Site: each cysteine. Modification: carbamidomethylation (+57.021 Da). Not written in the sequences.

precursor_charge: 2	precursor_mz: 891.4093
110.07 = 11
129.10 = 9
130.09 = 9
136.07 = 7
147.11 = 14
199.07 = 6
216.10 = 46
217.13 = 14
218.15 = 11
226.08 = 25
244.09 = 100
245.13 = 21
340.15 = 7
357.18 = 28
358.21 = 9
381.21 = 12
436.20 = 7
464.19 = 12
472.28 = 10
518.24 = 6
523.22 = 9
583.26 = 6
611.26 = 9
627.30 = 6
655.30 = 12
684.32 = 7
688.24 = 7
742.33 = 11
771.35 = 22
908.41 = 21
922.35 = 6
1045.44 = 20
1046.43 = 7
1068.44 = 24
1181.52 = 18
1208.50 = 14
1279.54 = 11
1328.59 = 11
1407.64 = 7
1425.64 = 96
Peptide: NEIPFLCHSSTDYAK
Reliability: 99%
Mods: only the fixed ones | Elemental formula: C78H116N20O26S | Calculated mass: 1780.8090 Da | Cleavages seen: 11 of 14 | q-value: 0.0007
Fragment matches: 110.07 = immonium H | 129.10 = y1-18 | 130.09 = y1-17 | 136.07 = immonium Y | 147.11 = y1 | 216.10 = a2 | 217.13 = int PF-28 | 218.15 = y2 | 226.08 = b2-18 | 244.09 = b2 | 245.13 = int PF | 340.15 = b3-17 | 357.18 = b3 | 381.21 = y3 | 518.24 = int PFLC | 655.30 = int PFLCH | 684.32 = y6 | 742.33 = int PFLCHS | 771.35 = y7 | 908.41 = y8 | 1068.44 = y9 | 1181.52 = y10 | 1328.59 = y11 | 1407.64 = y12-18 | 1425.64 = y12

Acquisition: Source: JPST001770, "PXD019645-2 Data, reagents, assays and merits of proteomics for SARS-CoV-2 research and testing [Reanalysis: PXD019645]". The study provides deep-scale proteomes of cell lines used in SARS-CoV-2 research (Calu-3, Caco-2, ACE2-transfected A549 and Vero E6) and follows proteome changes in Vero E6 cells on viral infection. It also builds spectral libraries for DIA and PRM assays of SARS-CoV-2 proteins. Digestion of the proteins employed trypsin. Run on Orbitrap Fusion Lumos.